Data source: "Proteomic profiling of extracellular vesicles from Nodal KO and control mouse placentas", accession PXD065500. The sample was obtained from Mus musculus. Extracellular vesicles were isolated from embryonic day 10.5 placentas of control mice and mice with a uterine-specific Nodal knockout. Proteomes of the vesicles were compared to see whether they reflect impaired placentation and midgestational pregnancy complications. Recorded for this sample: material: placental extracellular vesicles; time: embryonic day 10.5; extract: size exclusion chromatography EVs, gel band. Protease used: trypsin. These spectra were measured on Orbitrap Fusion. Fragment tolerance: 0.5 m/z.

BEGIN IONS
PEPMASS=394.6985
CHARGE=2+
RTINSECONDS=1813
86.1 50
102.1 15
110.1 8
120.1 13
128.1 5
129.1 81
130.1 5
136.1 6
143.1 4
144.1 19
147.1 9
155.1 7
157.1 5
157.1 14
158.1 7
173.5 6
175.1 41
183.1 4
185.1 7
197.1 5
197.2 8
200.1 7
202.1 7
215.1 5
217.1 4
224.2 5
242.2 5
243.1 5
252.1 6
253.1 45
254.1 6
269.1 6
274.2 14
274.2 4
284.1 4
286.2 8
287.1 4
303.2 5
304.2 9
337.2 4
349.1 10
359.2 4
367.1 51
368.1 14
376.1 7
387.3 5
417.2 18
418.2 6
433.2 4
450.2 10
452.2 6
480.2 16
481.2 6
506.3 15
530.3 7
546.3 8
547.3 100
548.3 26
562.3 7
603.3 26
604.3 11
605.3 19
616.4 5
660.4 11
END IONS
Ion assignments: [(175.1, "y1+"), (303.2, "y2+"), (547.3, "y4+"), (274.2, "y4++"), (660.4, "y5+"), (129.1, "b2+"), (242.2, "b3+"), (157.1, "y1-H2O+"), (286.2, "y2-NH3+"), (530.3, "y4-NH3+"), (224.2, "b3-H2O+"), (86.1, "imm L/I"), (548.3, "y4+ M+1")]
Peptide: GAIEDQR (probable, 95%)
Mods: none
Theoretical neutral mass: 787.3824 Da
Mass error: +0.0 ppm
Matched intensity: 42%
Bond coverage: 4 of 6
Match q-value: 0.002
Organism: Mus musculus
Observed mass: 787.382 Da
Order not fixed by the main ion series: G1-A2, E4-D5